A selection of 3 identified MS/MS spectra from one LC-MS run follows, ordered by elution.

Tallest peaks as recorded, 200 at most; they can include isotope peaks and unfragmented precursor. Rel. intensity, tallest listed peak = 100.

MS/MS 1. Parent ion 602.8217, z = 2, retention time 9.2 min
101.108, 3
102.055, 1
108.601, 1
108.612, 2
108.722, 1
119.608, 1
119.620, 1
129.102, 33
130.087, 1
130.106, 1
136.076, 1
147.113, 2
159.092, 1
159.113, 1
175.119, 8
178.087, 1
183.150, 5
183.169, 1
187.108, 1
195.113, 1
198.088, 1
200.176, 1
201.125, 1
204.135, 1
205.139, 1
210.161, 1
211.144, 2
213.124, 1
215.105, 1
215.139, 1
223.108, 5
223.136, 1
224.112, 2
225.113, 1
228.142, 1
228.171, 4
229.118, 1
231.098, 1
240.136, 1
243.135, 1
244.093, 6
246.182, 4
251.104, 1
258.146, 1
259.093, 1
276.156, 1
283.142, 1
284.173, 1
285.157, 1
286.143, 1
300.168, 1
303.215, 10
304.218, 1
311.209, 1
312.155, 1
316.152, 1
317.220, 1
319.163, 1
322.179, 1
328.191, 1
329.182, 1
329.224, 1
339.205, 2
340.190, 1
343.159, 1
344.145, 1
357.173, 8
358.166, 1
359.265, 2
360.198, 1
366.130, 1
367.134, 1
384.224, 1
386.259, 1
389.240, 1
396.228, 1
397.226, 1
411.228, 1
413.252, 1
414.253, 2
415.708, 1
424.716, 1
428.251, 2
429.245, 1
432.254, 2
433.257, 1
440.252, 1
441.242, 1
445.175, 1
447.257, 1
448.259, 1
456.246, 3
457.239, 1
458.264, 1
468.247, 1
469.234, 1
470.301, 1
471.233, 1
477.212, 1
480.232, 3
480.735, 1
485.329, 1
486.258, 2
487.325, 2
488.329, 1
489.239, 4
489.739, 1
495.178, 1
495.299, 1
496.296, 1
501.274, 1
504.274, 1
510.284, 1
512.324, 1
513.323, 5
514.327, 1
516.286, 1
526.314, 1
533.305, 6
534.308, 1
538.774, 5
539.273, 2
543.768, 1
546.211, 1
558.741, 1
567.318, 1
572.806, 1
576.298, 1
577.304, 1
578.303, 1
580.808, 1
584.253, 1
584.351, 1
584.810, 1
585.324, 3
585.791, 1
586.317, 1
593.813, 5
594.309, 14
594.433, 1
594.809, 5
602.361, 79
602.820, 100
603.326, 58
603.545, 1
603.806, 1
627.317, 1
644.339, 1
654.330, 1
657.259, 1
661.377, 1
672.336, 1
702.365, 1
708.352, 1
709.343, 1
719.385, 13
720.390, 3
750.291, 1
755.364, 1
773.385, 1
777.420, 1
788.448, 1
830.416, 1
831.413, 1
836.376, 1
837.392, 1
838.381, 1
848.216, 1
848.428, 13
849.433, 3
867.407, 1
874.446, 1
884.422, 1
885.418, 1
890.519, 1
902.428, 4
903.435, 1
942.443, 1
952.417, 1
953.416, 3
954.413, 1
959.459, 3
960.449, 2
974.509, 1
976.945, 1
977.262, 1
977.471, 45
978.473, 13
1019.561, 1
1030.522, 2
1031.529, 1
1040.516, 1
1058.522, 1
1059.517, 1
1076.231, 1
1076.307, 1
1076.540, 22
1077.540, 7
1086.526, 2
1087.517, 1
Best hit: KVEEWTEKR
Confidence: very high, 99%
Runners-up: none close
Formula: C53H85N15O17
From protein: DegT/DnrJ/EryC1/StrS aminotransferase (aspB-like1, Q6M0C0)
Order not fixed by the main ion series: none
Ion assignments:
175.119  y1 +R
303.215  y2 +K
432.254  y3 +E
533.305  y4 +T
719.385  y5 +W
360.198  y5²⁺
848.428  y6 +E
424.716  y6²⁺
977.471  y7 +E
489.239  y7²⁺
1076.540  y8 +V
538.774  y8²⁺
228.171  b2 +KV
486.258  b4 +EE
672.336  b5 +W
773.385  b6 +T
902.428  b7 +E
1030.522  b8 +K
702.365  y5-NH3
830.416  y6-H2O
415.708  y6-H2O²⁺
959.459  y7-H2O
960.449  y7-NH3
480.232  y7-H2O²⁺
1058.522  y8-H2O
210.161  b2-H2O
211.144  b2-NH3
339.205  b3-H2O
340.190  b3-NH3
468.247  b4-H2O
469.234  b4-NH3
654.330  b5-H2O
884.422  b7-H2O
101.108  a1
200.176  a2
458.264  a4
644.339  a5
593.813  parent-H2O²⁺
594.309  parent-NH3²⁺
602.820  parent²⁺
201.125  internal-VE-CO
229.118  internal-VE
231.098  internal-TE
240.136  internal-EK-H2O
258.146  internal-EK
259.093  internal-EE
445.175  internal-EEW
102.055  E immonium
159.092  W immonium
304.218  y2 13C
433.257  y3 13C
480.735  y7-H2O²⁺ 13C
489.739  y7²⁺ 13C
534.308  y4 13C
539.273  y8²⁺ 13C
594.809  parent-NH3²⁺ 13C
603.326  parent²⁺ 13C
720.390  y5 13C
831.413  y6-H2O 13C
849.433  y6 13C
885.418  b7-H2O 13C
903.435  b7 13C
978.473  y7 13C
1031.529  b8 13C
1059.517  y8-H2O 13C
1077.540  y8 13C
Probably co-isolated: SYDEMEKDGK/2 at m/z 601.26, with y1 147.113, y2 204.135, b2 251.104, y3 319.163, b3 366.130, y4 447.257, y5 576.298

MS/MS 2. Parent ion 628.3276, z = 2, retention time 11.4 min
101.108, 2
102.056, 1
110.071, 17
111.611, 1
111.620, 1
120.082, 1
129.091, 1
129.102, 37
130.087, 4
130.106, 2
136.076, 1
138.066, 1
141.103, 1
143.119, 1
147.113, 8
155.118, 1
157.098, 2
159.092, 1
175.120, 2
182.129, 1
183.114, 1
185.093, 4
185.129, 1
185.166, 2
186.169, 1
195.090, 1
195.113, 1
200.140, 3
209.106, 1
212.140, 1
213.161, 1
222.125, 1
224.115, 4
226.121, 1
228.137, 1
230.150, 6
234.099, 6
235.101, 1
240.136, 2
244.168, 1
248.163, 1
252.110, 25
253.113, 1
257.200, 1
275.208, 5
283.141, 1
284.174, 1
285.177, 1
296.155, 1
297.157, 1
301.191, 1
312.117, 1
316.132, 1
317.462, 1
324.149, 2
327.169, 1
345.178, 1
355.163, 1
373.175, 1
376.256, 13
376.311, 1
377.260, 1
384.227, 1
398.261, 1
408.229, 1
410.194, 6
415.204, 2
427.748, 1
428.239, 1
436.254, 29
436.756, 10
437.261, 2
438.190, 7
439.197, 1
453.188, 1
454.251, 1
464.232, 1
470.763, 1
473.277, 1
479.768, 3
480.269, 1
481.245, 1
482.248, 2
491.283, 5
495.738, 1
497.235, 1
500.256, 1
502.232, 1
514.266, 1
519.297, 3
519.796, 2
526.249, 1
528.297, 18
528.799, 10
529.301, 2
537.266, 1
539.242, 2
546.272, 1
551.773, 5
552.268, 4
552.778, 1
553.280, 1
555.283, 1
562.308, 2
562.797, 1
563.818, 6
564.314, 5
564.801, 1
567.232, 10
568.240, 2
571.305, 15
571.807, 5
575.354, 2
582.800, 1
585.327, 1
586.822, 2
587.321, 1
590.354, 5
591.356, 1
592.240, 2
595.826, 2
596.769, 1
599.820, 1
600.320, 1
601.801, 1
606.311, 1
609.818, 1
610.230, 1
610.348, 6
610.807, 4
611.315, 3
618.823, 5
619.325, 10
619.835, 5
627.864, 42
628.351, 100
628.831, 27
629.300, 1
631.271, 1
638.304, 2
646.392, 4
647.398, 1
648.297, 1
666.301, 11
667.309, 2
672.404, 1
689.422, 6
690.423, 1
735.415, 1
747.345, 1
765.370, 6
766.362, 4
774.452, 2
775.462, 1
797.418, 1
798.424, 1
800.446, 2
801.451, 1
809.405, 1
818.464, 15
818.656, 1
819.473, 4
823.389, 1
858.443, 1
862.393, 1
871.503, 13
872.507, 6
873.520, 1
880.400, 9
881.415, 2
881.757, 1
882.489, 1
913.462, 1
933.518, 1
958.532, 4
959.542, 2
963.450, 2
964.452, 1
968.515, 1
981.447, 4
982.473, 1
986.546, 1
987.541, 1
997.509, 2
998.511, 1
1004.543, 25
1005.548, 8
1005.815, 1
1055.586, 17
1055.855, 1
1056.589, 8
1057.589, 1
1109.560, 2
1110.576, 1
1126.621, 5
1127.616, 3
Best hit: GGHWEVVDTKK
Confidence: very high, 99%
Runners-up: none close
Formula: C56H86N16O17
From protein: HTH arsR-type domain-containing protein (MMP0460, Q6M013)
Order not fixed by the main ion series: none
Ion assignments:
147.113  y1 +K
275.208  y2 +K
376.256  y3 +T
491.283  y4 +D
590.354  y5 +V
689.422  y6 +V
818.464  y7 +E
1004.543  y8 +W
571.305  y9²⁺ +H
599.820  y10²⁺ +G
252.110  b3 +GGH
438.190  b4 +W
567.232  b5 +E
666.301  b6 +V
765.370  b7 +V
880.400  b8 +D
981.447  b9 +T
129.102  y1-H2O
130.087  y1-NH3
257.200  y2-H2O
473.277  y4-H2O
800.446  y7-H2O
562.797  y9-NH3²⁺
234.099  b3-H2O
648.297  b6-H2O
862.393  b8-H2O
546.272  b10-H2O²⁺
224.115  a3
410.194  a4
638.304  a6
619.325  parent-H2O²⁺
195.090  internal-GH
212.140  internal-TK-H2O
230.150  internal-TK
316.132  internal-WE
324.149  internal-HW
327.169  internal-DTK-H2O
345.178  internal-DTK
453.188  internal-HWE
514.266  internal-WEVV
101.108  K immonium
102.056  E immonium
110.071  H immonium
159.092  W immonium
130.106  y1-H2O 13C
235.101  b3-H2O 13C
253.113  b3 13C
377.260  y3 13C
439.197  b4 13C
568.240  b5 13C
571.807  y9²⁺ 13C
591.356  y5 13C
600.320  y10²⁺ 13C
667.309  b6 13C
690.423  y6 13C
801.451  y7-H2O 13C
819.473  y7 13C
1005.548  y8 13C
Probably co-isolated: KAPSPQATSIVR/2 at m/z 627.86, with y1 175.120, b2 200.140, b4 384.227, y5 575.354, y6 646.392, y7 774.452, y8 871.503, y9 958.532, y10 1055.586, y11 1126.621

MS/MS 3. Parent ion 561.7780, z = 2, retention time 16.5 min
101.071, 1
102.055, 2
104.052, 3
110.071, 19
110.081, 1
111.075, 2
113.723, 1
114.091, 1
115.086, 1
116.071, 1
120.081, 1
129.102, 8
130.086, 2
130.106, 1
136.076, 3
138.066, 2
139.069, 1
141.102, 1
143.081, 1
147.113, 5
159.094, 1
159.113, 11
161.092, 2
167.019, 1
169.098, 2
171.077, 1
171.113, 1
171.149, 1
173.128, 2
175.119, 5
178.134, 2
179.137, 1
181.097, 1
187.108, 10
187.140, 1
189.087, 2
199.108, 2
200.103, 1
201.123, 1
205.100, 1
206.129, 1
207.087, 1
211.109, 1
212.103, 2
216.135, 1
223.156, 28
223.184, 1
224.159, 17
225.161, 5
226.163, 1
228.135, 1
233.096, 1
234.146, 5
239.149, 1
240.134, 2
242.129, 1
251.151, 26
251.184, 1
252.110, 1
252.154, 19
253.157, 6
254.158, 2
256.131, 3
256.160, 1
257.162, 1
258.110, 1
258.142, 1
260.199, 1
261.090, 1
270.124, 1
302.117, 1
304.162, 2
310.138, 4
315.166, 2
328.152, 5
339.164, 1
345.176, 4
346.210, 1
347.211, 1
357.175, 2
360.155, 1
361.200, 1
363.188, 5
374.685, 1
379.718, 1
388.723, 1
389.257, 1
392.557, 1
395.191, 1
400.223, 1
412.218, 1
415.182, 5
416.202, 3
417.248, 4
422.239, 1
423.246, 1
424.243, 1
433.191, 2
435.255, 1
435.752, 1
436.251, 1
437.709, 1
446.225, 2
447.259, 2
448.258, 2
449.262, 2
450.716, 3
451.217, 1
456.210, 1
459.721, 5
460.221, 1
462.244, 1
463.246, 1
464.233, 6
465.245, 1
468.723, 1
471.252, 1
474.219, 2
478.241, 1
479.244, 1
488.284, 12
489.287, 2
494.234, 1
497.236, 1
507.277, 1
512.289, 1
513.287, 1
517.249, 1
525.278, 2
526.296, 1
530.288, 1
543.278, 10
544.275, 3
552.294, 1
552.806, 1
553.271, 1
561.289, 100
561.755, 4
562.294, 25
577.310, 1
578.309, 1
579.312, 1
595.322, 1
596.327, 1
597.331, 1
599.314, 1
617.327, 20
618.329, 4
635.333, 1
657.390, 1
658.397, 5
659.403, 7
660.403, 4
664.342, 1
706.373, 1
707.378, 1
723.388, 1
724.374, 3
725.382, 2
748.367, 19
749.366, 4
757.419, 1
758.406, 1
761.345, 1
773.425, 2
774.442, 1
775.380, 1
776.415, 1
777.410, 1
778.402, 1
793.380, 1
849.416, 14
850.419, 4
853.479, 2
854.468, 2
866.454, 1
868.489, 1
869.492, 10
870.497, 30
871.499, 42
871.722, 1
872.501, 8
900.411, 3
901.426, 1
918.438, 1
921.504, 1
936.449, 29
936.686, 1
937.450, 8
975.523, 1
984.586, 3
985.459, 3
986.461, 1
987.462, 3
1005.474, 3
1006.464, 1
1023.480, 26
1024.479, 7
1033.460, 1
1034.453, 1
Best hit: VSSTMEAIER
Confidence: very high, 99%
Runners-up: none close
Formula: C45H79N13O18S
From protein: YcaO domain-containing protein (MMP1056, Q6LYD5)
Order not fixed by the main ion series: none
Ion assignments:
175.119  y1 +R
304.162  y2 +E
417.248  y3 +I
488.284  y4 +A
617.327  y5 +E
748.367  y6 +M
374.685  y6²⁺
849.416  y7 +T
936.449  y8 +S
468.723  y8²⁺
1023.480  y9 +S
187.108  b2 +VS
400.223  y3-NH3
599.314  y5-H2O
416.202  y7-H2O²⁺
918.438  y8-H2O
459.721  y8-H2O²⁺
1005.474  y9-H2O
169.098  b2-H2O
256.131  b3-H2O
357.175  b4-H2O
159.113  a2
102.055  E immonium
104.052  M immonium
460.221  y8-H2O²⁺ 13C
489.287  y4 13C
618.329  y5 13C
749.366  y6 13C
850.419  y7 13C
937.450  y8 13C
1024.479  y9 13C

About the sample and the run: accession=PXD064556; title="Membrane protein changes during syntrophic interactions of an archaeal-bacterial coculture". Species listed for the study: Nitratidesulfovibrio vulgaris str. Hildenborough and Methanococcus maripaludis S2. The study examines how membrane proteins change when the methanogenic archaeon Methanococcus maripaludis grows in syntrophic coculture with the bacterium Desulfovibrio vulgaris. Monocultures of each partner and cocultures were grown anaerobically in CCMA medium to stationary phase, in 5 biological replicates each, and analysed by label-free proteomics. Sample details: treatment: monoculture; material: whole cells; medium: CCMA medium, anaerobic, 37 °C; time: stationary phase. Digestion of the proteins employed trypsin. MS2 spectra: HCD, acquired on Orbitrap Exploris 480.